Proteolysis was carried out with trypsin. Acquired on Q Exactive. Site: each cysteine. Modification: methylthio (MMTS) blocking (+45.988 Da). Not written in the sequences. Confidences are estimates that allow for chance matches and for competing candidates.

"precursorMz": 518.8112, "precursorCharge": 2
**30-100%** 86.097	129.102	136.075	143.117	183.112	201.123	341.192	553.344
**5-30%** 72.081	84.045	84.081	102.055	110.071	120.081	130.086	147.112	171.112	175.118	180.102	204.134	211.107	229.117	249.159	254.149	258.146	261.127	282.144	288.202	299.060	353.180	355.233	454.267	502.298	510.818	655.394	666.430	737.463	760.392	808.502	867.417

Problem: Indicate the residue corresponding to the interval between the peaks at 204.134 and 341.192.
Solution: That is a gap of 137.058, so it matches histidine (H) (residue mass 137.059).

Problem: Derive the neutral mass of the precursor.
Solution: Taking the proton mass 1.00728 off the m/z and then multiplying by 2 gives 1035.608 Da.

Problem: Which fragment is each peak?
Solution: imm(V) at 72.081 | imm(E-H2O) at 84.045 | imm(K-NH3) at 84.081 | imm(L/I) at 86.097 | a1 at 102.055 | imm(H) at 110.071 | y1-H2O at 129.102 | y1-NH3 at 130.086 | int. VA-CO at 143.117 | y1 at 147.112 | int. VA at 171.112 | a2 at 201.123 | y2 at 204.134 | b2-H2O at 211.107 | b2 at 229.117 | b3-H2O at 282.144 | y3 at 341.192 | b4-H2O at 353.180 | int. VAAL at 355.233 | y5 at 553.344 | y6 at 666.430 | y7 at 737.463 | y8 at 808.502

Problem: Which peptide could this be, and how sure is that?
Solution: EVAALVIHGK (prob. 99%)